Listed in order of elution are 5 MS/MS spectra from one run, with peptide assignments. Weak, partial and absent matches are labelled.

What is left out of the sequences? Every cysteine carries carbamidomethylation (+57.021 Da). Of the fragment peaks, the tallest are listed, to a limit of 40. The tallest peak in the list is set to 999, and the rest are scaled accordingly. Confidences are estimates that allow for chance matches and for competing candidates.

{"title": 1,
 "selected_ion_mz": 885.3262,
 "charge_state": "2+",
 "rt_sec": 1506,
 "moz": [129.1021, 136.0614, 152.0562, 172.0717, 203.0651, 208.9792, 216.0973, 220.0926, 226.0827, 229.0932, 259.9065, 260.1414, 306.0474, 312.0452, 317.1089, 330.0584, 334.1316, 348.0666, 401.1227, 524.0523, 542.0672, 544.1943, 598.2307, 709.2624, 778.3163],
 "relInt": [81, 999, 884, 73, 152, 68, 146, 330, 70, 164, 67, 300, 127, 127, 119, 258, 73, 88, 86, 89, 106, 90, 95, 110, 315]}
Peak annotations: {"int(GGG)": 172.0717, "y(2)-NH3": 203.0651, "y(2)": 220.0926, "int(GGN)": 229.0932, "b(2)": 260.1414, "y(3)-NH3": 317.1089, "y(3)": 334.1316, "b(8)-H3PO4": 778.3163}
Top candidate: KMS[Phospho]GGSTM[Oxidation]SSGGGNTNNS [0.15] or KMSGGS[Phospho]TM[Oxidation]SSGGGNTNNS [0.10] or KM[Oxidation]S[Phospho]GGSTMSSGGGNTNNS [0.10] or KMSGGSTM[Oxidation]S[Phospho]SGGGNTNNS [0.10]

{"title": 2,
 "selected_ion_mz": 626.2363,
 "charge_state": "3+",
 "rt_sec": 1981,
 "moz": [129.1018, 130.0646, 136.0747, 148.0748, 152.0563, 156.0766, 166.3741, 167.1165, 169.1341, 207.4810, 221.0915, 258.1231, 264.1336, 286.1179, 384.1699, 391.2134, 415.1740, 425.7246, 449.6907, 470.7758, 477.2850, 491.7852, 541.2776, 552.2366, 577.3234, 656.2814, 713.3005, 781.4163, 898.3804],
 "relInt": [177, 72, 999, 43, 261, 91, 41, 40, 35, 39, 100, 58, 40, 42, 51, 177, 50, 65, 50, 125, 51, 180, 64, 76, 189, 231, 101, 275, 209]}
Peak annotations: {"Y immonium": 136.0747, "y(1)": 156.0766, "b(2)": 221.0915, "y(3)": 415.1740, "y(8)(2+)": 449.6907, "y(4)": 552.2366, "y(8)": 898.3804}
Top candidate: YGDGGSS[Phospho]FQSTTGHCVH [0.45] or YGDGGS[Phospho]SFQSTTGHCVH [0.40]

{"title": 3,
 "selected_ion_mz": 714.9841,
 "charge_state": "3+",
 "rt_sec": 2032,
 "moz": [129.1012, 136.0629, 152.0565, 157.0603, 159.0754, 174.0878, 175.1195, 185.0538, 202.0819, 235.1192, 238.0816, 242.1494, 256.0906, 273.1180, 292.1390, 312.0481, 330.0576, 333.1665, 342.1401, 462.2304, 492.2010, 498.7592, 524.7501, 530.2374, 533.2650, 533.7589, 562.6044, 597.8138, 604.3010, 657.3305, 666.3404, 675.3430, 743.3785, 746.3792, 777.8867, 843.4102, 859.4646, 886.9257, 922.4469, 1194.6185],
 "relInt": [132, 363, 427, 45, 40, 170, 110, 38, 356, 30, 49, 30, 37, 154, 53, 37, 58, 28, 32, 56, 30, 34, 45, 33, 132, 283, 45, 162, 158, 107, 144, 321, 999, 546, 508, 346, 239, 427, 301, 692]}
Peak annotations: {"int(SA)": 159.0754, "a(2)": 174.0878, "y(1)": 175.1195, "b(2)-NH3": 185.0538, "b(2)": 202.0819, "int(HP)": 235.1192, "b(3)-NH3": 256.0906, "b(3)": 273.1180, "int(PGH)": 292.1390, "b(4)-H2O": 342.1401, "y(4)": 462.2304, "y(10)(2+)": 498.7592, "y(5)": 533.2650, "y(12)(2+)": 597.8138, "y(6)": 604.3010, "y(7)-H2O": 657.3305, "y(13)(2+)": 666.3404, "y(7)": 675.3430, "y(15)(2+)": 743.3785, "y(8)": 746.3792, "y(16)-H3PO4(2+)": 777.8867, "y(17)-H3PO4(2+)": 843.4102, "y(9)": 859.4646, "y(18)-H3PO4(2+)": 886.9257, "y(19)-H3PO4(2+)": 922.4469, "y(12)": 1194.6185}
Top candidate: NSASMS[Phospho]PGHPTHLAAAASAER [0.99]
PTMs: phosphorylation on S6
Monoisotopic mass: 2141.9314 Da
Share of listed intensity explained: 79%
Cleavages seen: 13 of 20
Peptide ends: one end was not made by the enzyme

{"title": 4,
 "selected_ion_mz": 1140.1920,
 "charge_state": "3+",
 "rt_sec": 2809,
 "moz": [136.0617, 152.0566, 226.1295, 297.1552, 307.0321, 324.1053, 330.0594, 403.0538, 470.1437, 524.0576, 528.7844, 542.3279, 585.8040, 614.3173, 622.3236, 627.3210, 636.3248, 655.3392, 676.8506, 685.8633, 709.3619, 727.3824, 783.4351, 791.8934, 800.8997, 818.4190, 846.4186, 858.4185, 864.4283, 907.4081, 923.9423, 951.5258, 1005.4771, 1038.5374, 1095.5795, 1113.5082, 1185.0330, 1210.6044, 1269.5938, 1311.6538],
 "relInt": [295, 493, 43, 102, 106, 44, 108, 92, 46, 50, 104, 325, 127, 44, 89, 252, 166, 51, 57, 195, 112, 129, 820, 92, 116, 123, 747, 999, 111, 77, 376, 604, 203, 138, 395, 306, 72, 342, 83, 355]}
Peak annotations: {"b(2)-H2O": 226.1295, "int(PAQ)": 297.1552, "b(10)-H2O(2+)": 528.7844, "y(5)": 542.3279, "b(11)-H2O(2+)": 585.8040, "b(6)-H2O": 622.3236, "b(12)-H3PO4(2+)": 636.3248, "b(13)-H3PO4(2+)": 685.8633, "b(7)-H2O": 709.3619, "y(8)": 783.4351, "b(15)-H3PO4(2+)": 800.8997, "b(8)-H2O": 846.4186, "b(16)-H3PO4(2+)": 858.4185, "b(8)": 864.4283, "b(16)(2+)": 907.4081, "b(17)-H3PO4(2+)": 923.9423, "y(10)": 951.5258, "b(18)-H3PO4(2+)": 1005.4771, "y(12)": 1095.5795, "b(20)-H3PO4(2+)": 1113.5082, "y(13)": 1210.6044, "y(14)": 1311.6538}
Top candidate: SRPEAVSHPLNT[Phospho]VTEDMYTN[Deamidated]GSPAPGSPAQVK [0.90]
PTMs: phosphorylation on T12 and deamidation on N20
Monoisotopic mass: 3417.5548 Da
Share of listed intensity explained: 75%
Cleavages seen: 8 of 31

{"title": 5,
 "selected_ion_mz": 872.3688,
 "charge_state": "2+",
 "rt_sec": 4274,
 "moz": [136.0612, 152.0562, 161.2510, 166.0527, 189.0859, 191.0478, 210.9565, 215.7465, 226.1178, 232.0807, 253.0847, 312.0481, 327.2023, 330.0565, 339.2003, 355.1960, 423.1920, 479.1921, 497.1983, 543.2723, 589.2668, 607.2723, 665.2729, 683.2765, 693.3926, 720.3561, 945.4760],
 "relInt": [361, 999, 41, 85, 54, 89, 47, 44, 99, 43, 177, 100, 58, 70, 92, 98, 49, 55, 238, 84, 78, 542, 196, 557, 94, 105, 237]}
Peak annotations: {"y(1)": 166.0527, "b(2)": 189.0859, "y(2)": 253.0847, "int(PQL)": 339.2003, "int(LPSG)": 355.1960, "y(4)": 423.1920, "y(6)-CH4SO": 543.2723, "y(6)-H2O": 589.2668, "y(6)": 607.2723, "y(7)": 720.3561, "y(9)": 945.4760}
Top candidate: STS[Phospho]EGAWPQLPSGLSM[Oxidation] [0.70] or S[Phospho]TSEGAWPQLPSGLSM[Oxidation] [0.10] or ST[Phospho]SEGAWPQLPSGLSM[Oxidation] [0.05]

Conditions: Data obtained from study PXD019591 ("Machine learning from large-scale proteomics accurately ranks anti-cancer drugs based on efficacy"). The sample is from Homo sapiens. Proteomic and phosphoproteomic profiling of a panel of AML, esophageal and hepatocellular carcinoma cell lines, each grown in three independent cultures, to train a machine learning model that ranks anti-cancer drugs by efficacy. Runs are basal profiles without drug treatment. Recorded for this sample: material: cancer cell line. For digestion, trypsin was used. The data come from Q Exactive Plus.